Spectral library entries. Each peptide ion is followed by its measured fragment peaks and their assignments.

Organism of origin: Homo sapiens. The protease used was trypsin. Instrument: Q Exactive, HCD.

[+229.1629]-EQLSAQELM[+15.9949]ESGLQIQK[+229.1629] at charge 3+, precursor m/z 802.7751
133.043 8
200.102 5
224.103 16
230.096 8
230.170 79 whole tag
242.149 5
248.180 13
258.090 17
298.176 5
315.112 14
335.193 8
345.197 23
359.213 12 b1
376.275 75 y1
398.148 13
463.307 43
487.271 14 b2
487.305 6 y2-NH3
504.335 43 y2
572.359 5 a3
600.355 21 b3
617.418 29 y3
619.823 5
623.338 40
636.883 5
648.344 5
656.852 25
669.375 5 b4-H2O
670.847 5
682.854 6
683.358 8
687.386 18 b4
705.360 14
714.359 6
724.385 37
728.454 12 y4-NH3
733.871 20
742.874 15
745.474 23 y4
753.410 7
758.430 11 b5
776.094 5
776.366 23
784.403 6
797.898 36
799.917 5
819.429 12
825.439 7
840.924 27
854.919 100
864.449 6
882.452 30
886.484 36 b6
890.458 25
890.957 38
904.455 21
915.581 33 y6
983.503 15
1004.552 6
1015.524 34 b7
1128.613 8 b8
1145.636 14
1855.909 5
2103.341 5
Certainty: 0.90

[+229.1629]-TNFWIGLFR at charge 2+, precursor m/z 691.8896
120.081 52 imm(F)
136.076 6
158.093 23 y1-NH3
159.092 49 imm(W)
171.113 6 int. IG
173.150 7
175.119 82 y1
175.156 7
176.160 9
186.153 8
188.160 12
190.098 20
230.171 94 whole tag
233.165 7
234.124 8 int. NF-CO
248.181 10
262.119 7 int. NF
287.192 15
303.223 18 a1
305.161 41 y2-NH3
322.187 10 y2
331.218 29 b1
334.156 8 int. FW
363.166 7
372.281 9
376.276 73
389.708 13
400.276 15
417.265 8 a2
435.272 8 y3
445.262 41 b2
448.199 16 int. NFW
473.329 7
475.267 17 y4-NH3
492.294 24 y4
547.346 19
564.335 46 a3
578.315 7
588.353 7 y5-NH3
592.330 100 b3
605.378 24 y5
669.882 10
682.887 7 precursor-H2O++
683.382 7 precursor-NH3++
743.468 9
750.415 39 a4
774.430 7 y6-NH3
778.410 91 b4
791.457 24 y6
856.548 9
863.497 8 a5
891.494 29 b5
938.527 19 y7
948.515 78 b6
1033.606 11 a7
1035.541 7 y8-NH3
1052.568 31 y8
1061.599 20 b7
1153.617 23
1207.633 8
1208.634 12
1210.644 9
1224.653 48
1225.654 85
Certainty: 0.99

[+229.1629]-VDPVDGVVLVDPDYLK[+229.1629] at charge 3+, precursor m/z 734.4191
120.081 5
136.076 9 imm(Y)
159.092 2
173.149 2
175.119 4
185.092 7 int. DP-CO
185.165 10 int. VL-CO
188.159 2
197.129 2 int. PV
213.087 21 int. DP
213.160 8 int. VL
226.118 4
230.170 37 whole tag
244.129 2
248.181 10
249.160 2
272.124 4 int. VDG
301.244 3 a1
306.700 3
310.103 2
312.155 2 int. DPV
320.697 10
328.114 9 int. DPD
328.186 4 int. LVD
329.238 9 b1
376.150 9 int. PDY
376.276 64 y1
378.210 9
406.721 9
432.755 5 y5++
442.258 4
444.265 56 b2
447.313 2
456.256 8
463.183 2
489.360 32 y2
491.177 2 int. DPDY
505.320 3
505.790 2
541.318 18 b3
612.391 3 a4
640.386 15 b4
642.377 2
652.423 39 y3
657.414 3
676.382 2
678.359 8
755.412 33 b5
767.450 14 y4
792.408 3
811.432 4
812.435 100 b6
864.503 67 y5
883.509 19 a7
910.499 2
911.503 68 b7
961.517 2 y6-H2O
973.472 3
979.530 13 y6
982.577 3 a8
1010.571 29 b8
1078.597 6 y7
1123.660 6 b9
1191.679 2 y8
Certainty: 0.99